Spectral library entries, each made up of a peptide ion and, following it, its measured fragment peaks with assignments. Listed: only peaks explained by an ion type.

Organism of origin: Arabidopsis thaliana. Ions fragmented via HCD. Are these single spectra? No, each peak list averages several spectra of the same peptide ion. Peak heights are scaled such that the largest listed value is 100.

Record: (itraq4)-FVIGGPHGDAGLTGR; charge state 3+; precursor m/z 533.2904
110.069 / 91 [imm(H)]
145.105 / 60 [whole tag]
158.089 / 35 [y1-NH3]
159.073 / 7 [int TG]
175.115 / 48 [y1]
195.084 / 7 [int HG]
207.120 / 23 [int PH-CO]
215.110 / 13 [y2-NH3]
232.135 / 11 [y2]
235.114 / 16 [int PH]
264.178 / 13 [a1]
292.172 / 72 [b1]
310.110 / 7 [int HGD]
316.155 / 15 [y3-NH3]
333.181 / 9 [y3]
363.245 / 14 [a2]
391.238 / 77 [b2]
442.213 / 15 [y9++]
476.325 / 11 [a3]
503.284 / 20 [y5]
504.320 / 19 [b3]
512.756 / 14 [b9++]
561.339 / 31 [b4]
574.318 / 100 [y6]
618.361 / 69 [b5]
689.342 / 18 [y7]
746.364 / 61 [y8]
883.417 / 16 [y9]
1094.517 / 6 [y12]
ID confidence: 99%

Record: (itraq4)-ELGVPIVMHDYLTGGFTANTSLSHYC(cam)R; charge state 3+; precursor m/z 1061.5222
110.070 / 51 [imm(H)]
145.108 / 15 [whole tag]
175.118 / 6 [y1]
183.147 / 12 [int PI-CO]
211.142 / 12 [int PI]
225.097 / 4 [int SH]
246.155 / 22 [a1]
253.091 / 31 [int HD]
269.105 / 12 [int MH]
274.150 / 32 [b1]
310.210 / 10 [int VPI]
335.150 / 6 [y2]
384.131 / 21 [int MHD]
387.233 / 14 [b2]
444.254 / 100 [b3]
483.202 / 6 [int VMHD]
498.210 / 5 [y3]
515.327 / 38 [a4]
543.322 / 84 [b4]
618.326 / 19 [b10++]
635.266 / 6 [y4]
640.374 / 8 [b5]
693.333 / 8 [int PIVMHD]
722.296 / 7 [y5]
753.455 / 20 [b6]
754.468 / 6 [b6 13C]
852.522 / 13 [b7]
ID confidence: 99%

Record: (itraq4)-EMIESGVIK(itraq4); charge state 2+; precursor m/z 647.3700
145.109 / 40 [whole tag]
243.134 / 3 [int IE]
244.130 / 5 [int SGV]
246.157 / 32 [a1]
256.093 / 2 [int ESG-H2O]
274.104 / 3 [int ESG]
274.152 / 53 [b1]
274.189 / 3 [y1-NH3]
291.215 / 100 [y1]
373.171 / 3 [int ESGV]
377.198 / 8 [a2]
404.299 / 51 [y2]
405.193 / 60 [b2]
490.282 / 12 [a3]
503.365 / 4 [y3]
518.277 / 17 [b3]
560.390 / 9 [y4]
716.340 / 3 [b5-H2O]
734.350 / 2 [b5]
758.455 / 6 [y6-H2O]
773.362 / 7 [b6-H2O]
776.463 / 8 [y6]
791.374 / 8 [b6]
889.552 / 4 [y7]
1020.588 / 3 [y8]
ID confidence: 99%